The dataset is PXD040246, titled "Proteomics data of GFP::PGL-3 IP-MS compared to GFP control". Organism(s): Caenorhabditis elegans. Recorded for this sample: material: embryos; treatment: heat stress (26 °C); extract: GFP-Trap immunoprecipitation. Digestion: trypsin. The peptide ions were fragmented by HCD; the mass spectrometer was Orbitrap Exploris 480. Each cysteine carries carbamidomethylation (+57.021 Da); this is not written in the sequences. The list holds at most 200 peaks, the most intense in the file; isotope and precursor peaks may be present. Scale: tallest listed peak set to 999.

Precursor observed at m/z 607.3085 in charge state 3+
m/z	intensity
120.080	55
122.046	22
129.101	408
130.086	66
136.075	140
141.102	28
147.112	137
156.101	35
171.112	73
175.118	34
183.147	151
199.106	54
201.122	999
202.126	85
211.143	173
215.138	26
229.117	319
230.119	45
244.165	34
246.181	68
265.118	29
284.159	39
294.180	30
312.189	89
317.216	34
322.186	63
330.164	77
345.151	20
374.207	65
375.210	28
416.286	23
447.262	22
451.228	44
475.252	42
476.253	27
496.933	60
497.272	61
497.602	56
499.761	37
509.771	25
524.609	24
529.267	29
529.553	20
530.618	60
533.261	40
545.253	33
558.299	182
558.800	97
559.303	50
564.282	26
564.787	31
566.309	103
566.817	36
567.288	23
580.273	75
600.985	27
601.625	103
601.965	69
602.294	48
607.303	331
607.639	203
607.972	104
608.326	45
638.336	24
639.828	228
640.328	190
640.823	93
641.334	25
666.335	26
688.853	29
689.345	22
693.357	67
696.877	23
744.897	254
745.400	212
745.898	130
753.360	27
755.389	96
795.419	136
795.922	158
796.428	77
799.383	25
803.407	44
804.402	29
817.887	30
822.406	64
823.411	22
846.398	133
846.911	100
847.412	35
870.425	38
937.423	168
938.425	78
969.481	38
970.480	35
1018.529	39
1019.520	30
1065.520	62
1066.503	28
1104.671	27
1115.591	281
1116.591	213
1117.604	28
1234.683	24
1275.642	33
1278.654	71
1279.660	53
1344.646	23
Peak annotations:
120.080  Imm-F
175.118  y1
322.186  y2
451.228  y3
499.761  b9^2
533.261  y8^2
545.253  b5
564.282  b10^2
564.787  b10^2 isotope
580.273  y4
601.625  prec-NH3^3
601.965  prec-NH3^3 isotope
602.294  prec-NH3^3 2nd isotope
607.303  prec^3
607.639  prec^3 isotope
607.972  prec^3 2nd isotope
638.336  y10^2
688.853  y11^2
693.357  y5
753.360  y12^2
755.389  b7
817.887  y13^2
822.406  y6
823.411  y6 isotope
846.398  y14^2
937.423  y7
938.425  y7 isotope
1065.520  y8
1275.642  y10
Peptide candidates:
* KGEETPLKDEIEEFR (99%)
Modified residues: none
Formula: C79H126N20O29
Calculated monoisotopic mass: 1818.9000 Da
Mass error: +2.0 ppm
Share of listed intensity explained: 23%
Backbone bonds with an ion: 13 of 14
From protein: NOmpA Homolog (Drosophila nompA: no mechanoreceptor potential A) (noah-1, Q8T3B7)
Species: Caenorhabditis elegans
Precursor neutral mass: 1818.904 Da
Stretches of unproven order: P6-L7